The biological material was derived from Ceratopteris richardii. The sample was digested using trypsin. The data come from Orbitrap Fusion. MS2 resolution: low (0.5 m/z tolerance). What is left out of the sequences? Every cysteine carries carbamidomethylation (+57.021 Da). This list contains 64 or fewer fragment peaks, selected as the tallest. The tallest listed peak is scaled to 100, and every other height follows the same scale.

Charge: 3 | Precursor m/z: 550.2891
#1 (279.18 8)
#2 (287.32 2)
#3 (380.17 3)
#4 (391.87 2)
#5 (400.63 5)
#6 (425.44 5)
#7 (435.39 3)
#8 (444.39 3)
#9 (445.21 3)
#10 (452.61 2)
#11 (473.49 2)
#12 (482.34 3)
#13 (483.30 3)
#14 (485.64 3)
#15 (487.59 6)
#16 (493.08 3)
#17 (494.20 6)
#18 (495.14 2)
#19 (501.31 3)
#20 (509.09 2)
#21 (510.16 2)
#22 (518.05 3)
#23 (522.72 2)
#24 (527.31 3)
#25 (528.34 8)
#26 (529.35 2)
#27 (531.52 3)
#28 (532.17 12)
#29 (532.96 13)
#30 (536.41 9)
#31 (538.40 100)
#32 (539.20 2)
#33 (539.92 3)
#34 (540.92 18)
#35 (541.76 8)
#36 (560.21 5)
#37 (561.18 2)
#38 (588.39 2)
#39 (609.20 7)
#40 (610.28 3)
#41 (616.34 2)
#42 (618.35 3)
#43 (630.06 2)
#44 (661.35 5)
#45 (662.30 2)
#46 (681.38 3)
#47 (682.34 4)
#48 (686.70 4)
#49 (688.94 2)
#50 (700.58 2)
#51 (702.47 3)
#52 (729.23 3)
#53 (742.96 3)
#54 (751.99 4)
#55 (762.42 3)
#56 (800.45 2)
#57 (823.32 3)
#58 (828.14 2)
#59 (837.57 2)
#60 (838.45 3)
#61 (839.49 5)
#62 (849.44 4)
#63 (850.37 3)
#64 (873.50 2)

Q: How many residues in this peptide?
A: It contains 15 residues.

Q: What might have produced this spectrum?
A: IKEDGSVASTTWQVK
Estimated confidence: very high

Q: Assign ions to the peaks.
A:
| m/z | ion |
|---|---|
| 536.41 | b11-H2O(2+) |
| 560.21 | y4 |
| 561.18 | y4 M+1 |
| 661.35 | y5 |
| 662.30 | y5 M+1 |
| 762.42 | y6 |
| 800.45 | b8 |
| 849.44 | y7 |

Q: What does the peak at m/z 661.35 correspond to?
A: m/z 661.35 is labelled y5, which refers to the last 5 residues (TWQVK), charge 1+.

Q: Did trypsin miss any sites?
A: It contains 1, located after K2.